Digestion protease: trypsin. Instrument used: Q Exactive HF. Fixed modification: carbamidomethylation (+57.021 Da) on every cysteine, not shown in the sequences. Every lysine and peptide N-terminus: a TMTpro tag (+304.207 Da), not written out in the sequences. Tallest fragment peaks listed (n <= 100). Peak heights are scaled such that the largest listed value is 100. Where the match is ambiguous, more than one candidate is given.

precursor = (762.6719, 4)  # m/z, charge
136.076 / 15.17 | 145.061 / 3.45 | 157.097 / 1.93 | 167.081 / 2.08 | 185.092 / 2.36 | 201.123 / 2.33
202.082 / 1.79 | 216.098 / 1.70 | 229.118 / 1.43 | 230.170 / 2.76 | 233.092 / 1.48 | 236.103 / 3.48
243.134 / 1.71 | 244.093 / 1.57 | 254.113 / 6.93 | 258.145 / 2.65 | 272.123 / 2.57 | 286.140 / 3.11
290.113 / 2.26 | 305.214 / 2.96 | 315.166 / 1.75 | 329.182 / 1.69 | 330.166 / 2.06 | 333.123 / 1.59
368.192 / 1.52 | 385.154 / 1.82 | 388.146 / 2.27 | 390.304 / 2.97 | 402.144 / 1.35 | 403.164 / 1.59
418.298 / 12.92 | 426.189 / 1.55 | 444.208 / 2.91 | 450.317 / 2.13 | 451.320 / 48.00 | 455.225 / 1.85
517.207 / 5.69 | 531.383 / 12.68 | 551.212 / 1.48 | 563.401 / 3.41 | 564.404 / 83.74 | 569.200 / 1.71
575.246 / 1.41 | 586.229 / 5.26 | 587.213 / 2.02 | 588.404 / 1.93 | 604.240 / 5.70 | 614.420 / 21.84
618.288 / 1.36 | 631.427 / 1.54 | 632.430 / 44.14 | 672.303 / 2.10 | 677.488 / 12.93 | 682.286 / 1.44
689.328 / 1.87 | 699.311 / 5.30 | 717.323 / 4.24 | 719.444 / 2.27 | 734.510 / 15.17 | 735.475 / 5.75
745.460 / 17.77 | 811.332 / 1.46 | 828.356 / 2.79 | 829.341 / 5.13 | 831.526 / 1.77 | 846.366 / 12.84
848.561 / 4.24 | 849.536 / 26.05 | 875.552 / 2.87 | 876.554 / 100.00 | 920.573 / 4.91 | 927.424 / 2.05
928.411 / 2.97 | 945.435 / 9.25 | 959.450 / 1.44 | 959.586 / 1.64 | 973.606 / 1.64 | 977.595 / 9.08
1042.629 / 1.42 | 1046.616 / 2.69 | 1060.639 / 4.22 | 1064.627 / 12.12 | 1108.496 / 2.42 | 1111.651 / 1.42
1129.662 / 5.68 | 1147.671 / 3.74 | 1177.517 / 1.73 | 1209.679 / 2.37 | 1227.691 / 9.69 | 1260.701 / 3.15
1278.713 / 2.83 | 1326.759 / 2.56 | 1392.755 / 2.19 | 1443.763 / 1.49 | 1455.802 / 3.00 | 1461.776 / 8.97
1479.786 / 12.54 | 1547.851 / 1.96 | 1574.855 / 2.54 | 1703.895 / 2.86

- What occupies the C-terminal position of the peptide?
  K, lysine.

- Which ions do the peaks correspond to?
  136.076: Y immonium
145.061: SG internal
157.097: PS-CO internal
167.081: PS-H2O internal
185.092: PS internal
201.123: SI internal
202.082: NS internal
216.098: SGA internal
229.118: EV internal
243.134: IE internal
244.093: GAN[Deamidated] internal
254.113: PSS-H2O internal
272.123: PSS internal
286.140: N[Deamidated]GI internal
305.214: whole tag
315.166: NSI internal
330.166: SIE internal
333.123: SMN internal
390.304: a1
403.164: PSSM internal
418.298: b1
444.208: NSIE internal
451.320: y1
517.207: PSSMN internal
531.383: b2
564.404: y2
604.240: PSSMNS internal
614.420: b3-H2O
632.430: b3
677.488: y3
734.510: y4
745.460: b4-H2O
848.561: a5
849.536: y5
876.554: b5
920.573: y6
973.606: b6
977.595: y7
1042.629: b7-H2O
1046.616: y8-H2O
1060.639: b7
1064.627: y8
1129.662: b8-H2O
1147.671: b8
1209.679: y9-H2O
1227.691: y9
1260.701: b9-H2O
1278.713: b9
1326.759: y10
1392.755: b10
1455.802: y11
1461.776: b11-H2O
1479.786: b11
1574.855: b12-H2O
1703.895: b13-H2O

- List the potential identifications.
  IITMLPSSMNSIEVYSGAN[Deamidated]GILK - 98%